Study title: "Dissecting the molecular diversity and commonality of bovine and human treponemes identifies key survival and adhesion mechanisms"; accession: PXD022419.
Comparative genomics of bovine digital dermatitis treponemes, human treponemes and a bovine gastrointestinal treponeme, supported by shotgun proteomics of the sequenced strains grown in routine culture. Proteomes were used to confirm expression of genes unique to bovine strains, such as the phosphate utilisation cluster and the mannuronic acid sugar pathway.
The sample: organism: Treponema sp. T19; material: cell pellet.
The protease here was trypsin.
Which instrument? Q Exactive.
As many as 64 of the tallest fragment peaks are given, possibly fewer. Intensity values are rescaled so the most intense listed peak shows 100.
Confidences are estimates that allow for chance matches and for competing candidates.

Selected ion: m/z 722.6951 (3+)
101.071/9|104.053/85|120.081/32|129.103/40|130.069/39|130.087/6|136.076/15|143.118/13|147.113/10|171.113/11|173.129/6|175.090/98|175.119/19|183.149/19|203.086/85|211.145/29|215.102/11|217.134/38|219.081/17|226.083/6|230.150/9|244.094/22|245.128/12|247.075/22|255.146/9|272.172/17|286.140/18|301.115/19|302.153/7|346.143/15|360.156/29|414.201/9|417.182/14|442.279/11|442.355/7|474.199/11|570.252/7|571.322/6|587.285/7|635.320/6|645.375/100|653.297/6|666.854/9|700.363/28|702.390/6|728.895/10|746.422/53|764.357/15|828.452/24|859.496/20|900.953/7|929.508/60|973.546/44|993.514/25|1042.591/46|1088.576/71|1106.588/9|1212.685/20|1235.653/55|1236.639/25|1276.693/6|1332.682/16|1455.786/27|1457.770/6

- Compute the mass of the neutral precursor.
  Neutral mass: 2165.063 Da; formula: (m/z − 1.00728) × 3.

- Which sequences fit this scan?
  MAVDMVNEGLITKEEAIM(ox)R
Conf.: secure

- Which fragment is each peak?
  {"M immonium": 104.053, "a2": 175.090, "y1": 175.119, "b2": 203.086, "y4-NH3^2": 245.128, "int(AVD)": 286.140, "int(NEG)": 301.115, "b3": 302.153, "int(VDM)": 346.143, "int(NEGL)": 414.201, "b4": 417.182, "y4-CH4SO": 442.279, "y5-CH4SO": 571.322, "y5": 635.320, "y6-CH4SO": 700.363, "y6": 764.357, "y8-CH4SO": 929.508, "y8": 993.514, "y9-CH4SO": 1042.591, "y9-H2O": 1088.576, "y9": 1106.588, "y11": 1276.693, "y13-CH4SO": 1455.786}
Probably co-isolated: IPFDNLTPLYPR, 2+, precursor 723.40. Ions: b2 211.145, y2 272.172, b5 587.285, y5 645.375, y6 746.422, y8 973.546, y10 1235.653